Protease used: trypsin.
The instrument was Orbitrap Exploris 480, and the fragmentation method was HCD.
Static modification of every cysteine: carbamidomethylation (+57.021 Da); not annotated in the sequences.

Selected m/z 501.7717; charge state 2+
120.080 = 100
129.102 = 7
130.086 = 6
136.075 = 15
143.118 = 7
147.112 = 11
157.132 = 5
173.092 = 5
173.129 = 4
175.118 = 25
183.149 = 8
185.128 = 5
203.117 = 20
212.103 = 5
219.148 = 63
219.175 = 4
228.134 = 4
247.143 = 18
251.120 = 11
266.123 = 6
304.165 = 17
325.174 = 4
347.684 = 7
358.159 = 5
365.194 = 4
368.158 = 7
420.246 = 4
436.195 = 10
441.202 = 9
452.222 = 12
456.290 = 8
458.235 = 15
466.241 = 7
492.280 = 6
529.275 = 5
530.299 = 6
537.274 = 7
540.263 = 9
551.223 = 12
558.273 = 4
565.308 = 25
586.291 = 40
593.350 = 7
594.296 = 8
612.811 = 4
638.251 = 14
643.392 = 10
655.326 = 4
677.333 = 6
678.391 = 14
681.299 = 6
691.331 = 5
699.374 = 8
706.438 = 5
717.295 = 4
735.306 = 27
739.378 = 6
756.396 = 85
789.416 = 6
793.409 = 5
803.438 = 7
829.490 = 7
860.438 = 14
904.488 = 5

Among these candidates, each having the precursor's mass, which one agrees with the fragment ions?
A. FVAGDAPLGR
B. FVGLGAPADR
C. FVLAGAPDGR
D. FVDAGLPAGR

The answer is B.

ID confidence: high, 99%
Identified fragments:
mz,ion
175.118,y1
458.235,y4
529.275,y5
586.291,y6
699.374,y7
756.396,y8
247.143,b2
304.165,b3
441.202,y4-NH3
739.378,y8-NH3
219.148,a2
228.134,internal GLG
120.080,Imm-F